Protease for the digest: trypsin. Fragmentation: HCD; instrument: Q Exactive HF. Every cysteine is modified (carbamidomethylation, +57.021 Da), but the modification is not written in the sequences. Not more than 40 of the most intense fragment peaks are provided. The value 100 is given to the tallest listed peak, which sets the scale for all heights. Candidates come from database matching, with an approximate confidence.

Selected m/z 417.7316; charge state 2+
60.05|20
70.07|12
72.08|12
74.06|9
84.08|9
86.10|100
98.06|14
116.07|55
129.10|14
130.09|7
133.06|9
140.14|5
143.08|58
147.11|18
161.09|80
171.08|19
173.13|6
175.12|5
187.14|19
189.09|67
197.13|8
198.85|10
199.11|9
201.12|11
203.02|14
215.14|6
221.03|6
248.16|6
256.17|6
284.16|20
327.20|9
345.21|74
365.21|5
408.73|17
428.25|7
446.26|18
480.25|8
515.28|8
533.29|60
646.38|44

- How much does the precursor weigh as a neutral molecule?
  Result 833.449 Da; calc: (m/z − 1.00728) × 2.

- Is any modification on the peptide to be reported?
  Nope.

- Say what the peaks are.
  147.11	y1 +K
248.16	y2 +T
345.21	y3 +P
446.26	y4 +T
533.29	y5 +S
646.38	y6 +L
189.09	b2 +ST
129.10	y1-H2O
130.09	y1-NH3
327.20	y3-H2O
428.25	y4-H2O
515.28	y5-H2O
365.21	y7-H2O++
171.08	b2-H2O
284.16	b3-H2O
60.05	a1
161.09	a2
408.73	parent-H2O++
173.13	int LS-CO
187.14	int TL-CO
197.13	int TL-H2O
199.11	int TP
201.12	int LS
215.14	int TL
70.07	imm(P)
74.06	imm(T)
84.08	imm(K-NH3)
86.10	imm(L/I)

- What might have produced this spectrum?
  STLSTPTK
How sure: 99%
Alternative assignments: none